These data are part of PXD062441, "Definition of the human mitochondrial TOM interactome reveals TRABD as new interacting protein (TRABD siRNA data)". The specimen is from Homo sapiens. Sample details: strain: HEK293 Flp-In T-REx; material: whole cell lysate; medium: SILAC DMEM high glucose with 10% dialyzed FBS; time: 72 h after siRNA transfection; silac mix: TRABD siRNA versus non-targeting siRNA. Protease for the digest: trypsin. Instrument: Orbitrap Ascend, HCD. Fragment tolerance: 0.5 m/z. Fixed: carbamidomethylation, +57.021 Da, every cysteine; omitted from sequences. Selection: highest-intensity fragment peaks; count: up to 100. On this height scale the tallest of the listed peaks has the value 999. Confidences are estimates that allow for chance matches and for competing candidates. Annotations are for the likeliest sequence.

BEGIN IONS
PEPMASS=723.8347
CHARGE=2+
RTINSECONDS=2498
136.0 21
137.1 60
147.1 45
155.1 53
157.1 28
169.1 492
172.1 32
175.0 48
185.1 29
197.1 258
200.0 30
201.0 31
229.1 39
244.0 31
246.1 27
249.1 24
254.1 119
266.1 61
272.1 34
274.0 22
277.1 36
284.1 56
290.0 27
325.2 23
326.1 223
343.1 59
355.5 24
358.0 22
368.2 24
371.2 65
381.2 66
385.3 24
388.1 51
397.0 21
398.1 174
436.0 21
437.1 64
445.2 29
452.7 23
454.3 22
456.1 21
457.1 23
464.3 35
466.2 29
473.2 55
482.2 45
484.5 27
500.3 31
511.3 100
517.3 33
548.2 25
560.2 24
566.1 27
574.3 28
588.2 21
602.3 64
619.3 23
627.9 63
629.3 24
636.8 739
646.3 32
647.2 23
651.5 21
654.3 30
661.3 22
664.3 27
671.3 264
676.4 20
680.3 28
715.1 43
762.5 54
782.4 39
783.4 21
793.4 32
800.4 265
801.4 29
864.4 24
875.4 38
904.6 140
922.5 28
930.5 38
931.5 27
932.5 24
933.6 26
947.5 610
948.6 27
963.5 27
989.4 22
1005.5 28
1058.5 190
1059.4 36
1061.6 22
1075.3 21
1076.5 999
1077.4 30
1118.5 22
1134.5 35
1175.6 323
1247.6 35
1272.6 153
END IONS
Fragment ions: 155.1: y1 +K(+8.01); 284.1: y2 +E; 398.1: y3 +N; 511.3: y4 +I; 671.3: y5 +C; 800.4: y6 +E; 947.5: y7 +F; 1076.5: y8 +E; 1175.6: y9 +V; 1272.6: y10 +P; 636.8: y10++; 175.0: b2 +SS; 272.1: b3 +P; 371.2: b4 +V; 500.3: b5 +E; 266.1: y2-H2O; 381.2: y3-NH3; 654.3: y5-NH3; 782.4: y6-H2O; 1058.5: y8-H2O; 157.1: b2-H2O; 254.1: b3-H2O; 482.2: b5-H2O; 629.3: b6-H2O; 147.1: a2; 343.1: a4; 619.3: a6; 801.4: y6 isotope; 948.6: y7 isotope; 1077.4: y8 isotope
Putative IDs:
1. SSPVEFECINEK(+8.01) (confident, 99%)
Formula: C55[13C]6H95N13[15N]2O23S
Error: -2.7 ppm
Bonds covered: 10 of 11
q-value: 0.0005
Protein match: Copine-3 (CPNE3, O75131)
Position in protein: 242-253
Protein's organism: Homo sapiens
Residues the ladder does not order: none